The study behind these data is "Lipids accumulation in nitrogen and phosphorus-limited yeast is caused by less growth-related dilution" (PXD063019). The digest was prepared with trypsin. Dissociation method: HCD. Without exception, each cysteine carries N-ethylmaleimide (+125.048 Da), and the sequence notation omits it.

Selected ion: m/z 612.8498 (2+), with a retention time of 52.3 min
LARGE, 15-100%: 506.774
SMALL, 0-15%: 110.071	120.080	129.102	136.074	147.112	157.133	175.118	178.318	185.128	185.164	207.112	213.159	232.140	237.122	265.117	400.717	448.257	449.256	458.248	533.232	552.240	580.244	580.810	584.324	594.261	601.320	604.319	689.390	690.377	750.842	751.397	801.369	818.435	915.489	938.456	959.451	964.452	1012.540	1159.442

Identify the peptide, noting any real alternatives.
VLPPQSDLLSR - confident

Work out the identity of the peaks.
175.12 (y1), 185.16 (a2), 213.16 (b2), 400.72 (y7-H2O 2+), 458.25 (y8 2+), 506.77 (y9 2+), 690.38 (y6), 818.44 (y7), 915.49 (y8), 1012.54 (y9)